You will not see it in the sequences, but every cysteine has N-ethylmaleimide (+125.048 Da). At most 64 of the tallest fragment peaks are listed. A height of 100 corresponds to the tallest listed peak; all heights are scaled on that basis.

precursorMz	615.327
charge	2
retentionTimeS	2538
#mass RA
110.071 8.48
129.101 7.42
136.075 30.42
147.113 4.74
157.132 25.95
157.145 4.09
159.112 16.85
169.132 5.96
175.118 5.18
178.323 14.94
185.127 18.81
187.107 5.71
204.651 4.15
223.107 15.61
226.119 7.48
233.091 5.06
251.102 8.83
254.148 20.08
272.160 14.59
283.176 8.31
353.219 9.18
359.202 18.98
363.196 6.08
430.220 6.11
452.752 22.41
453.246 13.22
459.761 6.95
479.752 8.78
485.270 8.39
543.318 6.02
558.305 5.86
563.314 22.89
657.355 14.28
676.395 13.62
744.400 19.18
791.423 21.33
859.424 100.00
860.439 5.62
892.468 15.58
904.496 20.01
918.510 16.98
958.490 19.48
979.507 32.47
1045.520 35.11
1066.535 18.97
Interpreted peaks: y1 +R 175.118, y3 +PS 359.202, y5 +AL 543.318, y8 +GGS 744.400, y9 +N(deam) 859.424, y9(2+) 430.220, y10 +V 958.490, y10(2+) 479.752, y11 +S 1045.520, b2 +AL 185.127, b3 +S 272.160, b3-H2O 254.148, b4-H2O 353.219, a2 157.132, int(SV-CO) 159.112, int(SV) 187.107
Ranked matches:
1. ALSVN(deam)GGSALPSR (near certain)
Modified residues: deamidation on N5 | Monoisotopic mass: 1228.6412 Da | Intensity explained: 47% | Observed mass: 1228.639 Da | Order taken from the database: A1-L2, G6-S8, A9-L10, P11-S12

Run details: The study covers Yarrowia lipolytica and Rhodotorula toruloides. Sample details: strain: IFO0880; material: cells; method: label-free data-dependent acquisition, Orbitrap Fusion Lumos. Proteins were proteolysed with trypsin. Peptides were fragmented with HCD.